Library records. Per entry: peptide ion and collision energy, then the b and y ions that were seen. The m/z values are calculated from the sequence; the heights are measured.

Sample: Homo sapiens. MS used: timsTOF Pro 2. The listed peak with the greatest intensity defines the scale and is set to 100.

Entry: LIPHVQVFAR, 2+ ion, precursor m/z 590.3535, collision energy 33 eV
(461.2871 30)(b4) (492.2929 71)(y4) (620.3515 59)(y5) (719.4199 100)(y6)
(856.4788 75)(y7) (953.5316 95)(y8)

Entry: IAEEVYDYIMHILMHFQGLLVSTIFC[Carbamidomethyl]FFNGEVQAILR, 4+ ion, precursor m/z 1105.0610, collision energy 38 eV
(288.2030 97)(y2) (314.1711 39)(b3) (401.2871 100)(y3) (443.2137 37)(b4)
(472.3242 54)(y4) (573.8170 59)(y10++) (600.3828 41)(y5) (647.3511 98)(y11++)
(699.4512 83)(y6) (727.3665 44)(y12++) (800.9007 76)(y13++) (828.4938 39)(y7)
(857.4427 95)(y14++) (885.5153 46)(y8) (999.5582 17)(y9) (1003.4811 44)(b16++)
(1067.5105 19)(b17++) (1146.6266 83)(y10) (1152.5632 19)(b19++) (1209.1052 19)(b20++)
(1258.6394 73)(b21++) (1293.6949 20)(y11) (1302.1555 39)(b22++) (1352.6793 47)(b23++)
(1409.2213 63)(b24++) (1414.2247 41)(y24++) (1453.7257 36)(y12) (1482.7555 59)(b25++)

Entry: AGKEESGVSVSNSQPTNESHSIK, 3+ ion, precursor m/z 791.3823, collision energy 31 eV
(347.2289 74)(y3) (506.7565 67)(y9++) (602.2780 13)(b6) (616.7913 36)(b13++)
(680.8206 37)(b14++) (714.8393 59)(y13++) (915.4531 54)(y8) (1012.5058 100)(y9)
(1227.5964 30)(y11)

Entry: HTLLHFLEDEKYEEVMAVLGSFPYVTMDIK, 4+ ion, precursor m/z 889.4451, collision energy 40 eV
(260.1969 42)(y2) (465.2820 100)(b4) (483.7519 95)(y8++) (557.2861 55)(y9++)
(706.3804 45)(y6) (942.4623 32)(b15++) (966.4965 59)(y8) (1007.9826 41)(b16++)
(1043.5011 55)(b17++) (1093.0354 39)(b18++) (1149.5774 33)(b19++) (1235.6055 23)(b10)
(1257.6184 15)(y11) (1370.7024 42)(y12)

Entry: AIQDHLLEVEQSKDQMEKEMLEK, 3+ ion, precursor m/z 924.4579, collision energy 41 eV
(313.1870 13)(b3) (389.2395 26)(y3) (396.2242 45)(b7++) (428.2140 28)(b4)
(520.2800 100)(y4) (565.2729 33)(b5) (574.8010 78)(b10++) (649.3225 29)(y5)
(678.3569 14)(b6) (748.3602 38)(y12++) (777.4175 64)(y6) (791.4410 49)(b7)
(803.9072 50)(b14++) (812.3895 64)(y13++) (906.4601 51)(y7) (920.4836 32)(b8)
(926.4450 16)(y15++) (990.9662 37)(y16++) (997.9780 53)(b17++) (1037.5006 29)(y8)
(1104.0503 29)(y18++) (1126.5468 67)(b19++) (1230.0933 76)(y20++) (1248.6091 13)(b21++)
(1280.5861 28)(y10) (1294.1226 33)(y21++) (1313.1304 13)(b22++) (1495.7131 37)(y12)

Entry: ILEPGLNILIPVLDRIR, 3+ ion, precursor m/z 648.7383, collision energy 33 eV
(227.1754 18)(b2) (356.2180 13)(b3) (434.7718 13)(y7++) (444.3041 6)(y3)
(491.3138 16)(y8++) (547.8558 100)(y9++) (559.3311 17)(y4) (604.3979 42)(y10++)
(661.4194 25)(y11++) (717.9614 13)(y12++) (746.4721 29)(y13++) (771.4835 11)(y6)
(794.9985 52)(y14++) (850.5033 5)(b8) (859.5198 5)(y15++) (868.5363 12)(y7)
(916.0618 25)(y16++) (981.6204 19)(y8) (1076.6714 11)(b10) (1094.7045 5)(y9)

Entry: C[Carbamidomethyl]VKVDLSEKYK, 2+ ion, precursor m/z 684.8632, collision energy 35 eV
(310.1761 21)(y2) (388.2013 21)(b3) (438.2711 42)(y3) (487.2697 23)(b4)
(602.2966 21)(b5) (654.3457 85)(y5) (715.3807 77)(b6) (767.4298 100)(y6)
(882.4567 53)(y7) (931.4553 58)(b8) (981.5251 85)(y8) (1059.5503 47)(b9)
(1109.6201 19)(y9)

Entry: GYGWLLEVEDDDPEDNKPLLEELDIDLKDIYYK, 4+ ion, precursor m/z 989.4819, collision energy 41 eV
(278.1135 23)(b3) (529.2819 53)(y8++) (577.2769 68)(b5) (585.8239 100)(y9++)
(586.3235 28)(y4) (690.3610 64)(b6) (699.8794 11)(y11++) (819.4036 39)(b7)
(918.4720 29)(b8) (990.5324 60)(y16++) (1047.5145 11)(b9) (1057.5564 14)(y8)
(1093.4999 45)(b19++) (1111.6013 59)(y18++) (1277.5685 25)(b11) (1282.1625 13)(y21++)
(1335.6265 51)(b23++) (1392.5955 11)(b12) (1397.1895 13)(y23++) (1398.7515 51)(y11)
(1527.7941 29)(y12) (1568.7584 24)(y26++)